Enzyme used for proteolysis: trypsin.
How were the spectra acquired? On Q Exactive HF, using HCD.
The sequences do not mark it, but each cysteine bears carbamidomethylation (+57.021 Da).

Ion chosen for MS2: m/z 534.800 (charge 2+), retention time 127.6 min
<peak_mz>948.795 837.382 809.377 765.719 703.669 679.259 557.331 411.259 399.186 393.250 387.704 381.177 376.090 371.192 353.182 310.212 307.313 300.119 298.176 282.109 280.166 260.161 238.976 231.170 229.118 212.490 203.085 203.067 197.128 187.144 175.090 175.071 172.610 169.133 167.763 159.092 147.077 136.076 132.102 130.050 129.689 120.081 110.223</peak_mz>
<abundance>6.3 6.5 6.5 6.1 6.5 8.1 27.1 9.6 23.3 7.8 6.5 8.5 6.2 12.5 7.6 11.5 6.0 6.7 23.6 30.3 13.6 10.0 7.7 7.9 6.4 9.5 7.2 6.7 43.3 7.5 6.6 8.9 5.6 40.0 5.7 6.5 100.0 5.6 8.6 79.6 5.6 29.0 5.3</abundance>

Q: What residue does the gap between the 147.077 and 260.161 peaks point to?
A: That is a gap of 113.084, so it matches leucine or isoleucine (L/I) (residue mass 113.084).

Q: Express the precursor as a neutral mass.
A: From (m/z − 1.00728) × 2 we get 1067.585 Da.

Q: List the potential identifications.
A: DSPVLPVTLQ - 99%

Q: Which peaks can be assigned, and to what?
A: 147.077 [y1] | 130.050 [y1-17] | 197.128 [internal PV] | 169.133 [internal PV-28] | 282.109 [b3-18] | 557.331 [y5] | 298.176 [internal PVT] | 399.186 [b4] | 280.166 [internal PVT-18] | 371.192 [a4] | 310.212 [internal PVL] | 260.161 [y2] | 411.259 [internal LPVT] | 175.071 [a2] | 381.177 [b4-18] | 300.119 [b3] | 203.067 [b2]

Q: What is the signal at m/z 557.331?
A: The signal at m/z 557.331 corresponds to y5, namely the last 5 residues (PVTLQ), charge 1+.